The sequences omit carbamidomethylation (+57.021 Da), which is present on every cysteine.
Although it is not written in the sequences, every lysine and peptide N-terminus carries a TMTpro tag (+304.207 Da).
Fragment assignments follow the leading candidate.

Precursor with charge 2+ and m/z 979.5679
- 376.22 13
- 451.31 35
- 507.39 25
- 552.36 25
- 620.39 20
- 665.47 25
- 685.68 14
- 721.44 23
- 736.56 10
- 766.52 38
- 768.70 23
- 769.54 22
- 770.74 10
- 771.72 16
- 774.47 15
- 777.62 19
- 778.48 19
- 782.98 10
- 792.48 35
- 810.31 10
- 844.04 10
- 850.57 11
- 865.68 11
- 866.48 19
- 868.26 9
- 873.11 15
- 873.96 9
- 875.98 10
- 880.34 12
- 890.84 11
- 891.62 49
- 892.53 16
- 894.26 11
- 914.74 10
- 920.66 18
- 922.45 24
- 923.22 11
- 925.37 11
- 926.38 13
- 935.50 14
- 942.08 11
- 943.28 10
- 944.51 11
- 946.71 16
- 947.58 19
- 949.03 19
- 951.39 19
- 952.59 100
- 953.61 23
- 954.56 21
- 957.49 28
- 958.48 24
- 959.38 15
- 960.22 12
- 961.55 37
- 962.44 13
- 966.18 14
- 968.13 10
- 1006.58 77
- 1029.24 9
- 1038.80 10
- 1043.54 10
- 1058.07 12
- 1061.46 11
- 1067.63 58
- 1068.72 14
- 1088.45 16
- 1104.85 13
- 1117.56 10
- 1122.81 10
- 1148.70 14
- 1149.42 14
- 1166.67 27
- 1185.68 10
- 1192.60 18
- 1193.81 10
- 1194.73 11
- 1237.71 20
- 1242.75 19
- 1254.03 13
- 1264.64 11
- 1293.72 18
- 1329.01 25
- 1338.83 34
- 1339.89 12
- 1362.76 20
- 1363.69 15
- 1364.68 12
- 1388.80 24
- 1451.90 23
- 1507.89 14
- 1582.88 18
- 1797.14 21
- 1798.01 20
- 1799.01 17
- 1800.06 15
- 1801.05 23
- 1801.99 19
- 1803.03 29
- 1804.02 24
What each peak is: 952.59 is y(5), 1006.58 is b(7), 1067.63 is y(6), 891.62 is b(6), 766.52 is y(4), 451.31 is y(1), 792.48 is b(5), 1338.83 is y(9), 1166.67 is y(7), 665.47 is y(3), 552.36 is y(2), 507.39 is b(2), 1388.80 is b(10)-H2O, 1451.90 is y(10), 953.61 is y(5) isotope, 721.44 is b(4), 620.39 is b(3), 1237.71 is y(8), 1293.72 is b(9), 1192.60 is b(8), 1582.88 is y(11), 892.53 is b(6) isotope, 774.47 is b(5)-H2O, 1068.72 is y(6) isotope, 1148.70 is y(7)-H2O, 1507.89 is b(11), 376.22 is b(1), 1339.89 is y(9) isotope
Peptide: AMLTAVDWTLTK - confident, 99%
Chemical formula: C77[13C]14H150N16[15N]4O24S; Calculated monoisotopic mass: 1957.1204 Da; Precursor error: +0.5 ppm; Cleavages seen: 11 of 11; Organism: Homo sapiens; Precursor neutral mass: 1957.121 Da; Stretches of unproven order: none

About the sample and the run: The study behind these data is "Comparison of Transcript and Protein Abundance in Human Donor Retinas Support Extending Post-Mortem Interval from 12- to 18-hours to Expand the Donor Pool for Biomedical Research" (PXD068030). The sample is from Homo sapiens. Retina punches were lysed in SDS/TEAB by bead beating and sonication, then S-Trap trypsin digested and TMTpro 16-plex labelled. The mixture was split into 20 online high-pH fractions, then run on low-pH 140-min RP LC on an Orbitrap Eclipse with SPS-MS3. Conditions of this sample: material: retina (macular punch inferior to fovea); mixed in multiplex: post-mortem interval 12 h and 18 h, 7 donors; fraction: high pH fraction 34% acetonitrile. Digest: trypsin. MS instrument: Orbitrap Eclipse | fragmentation: CID. Fragment m/z values are accurate only to about 0.5.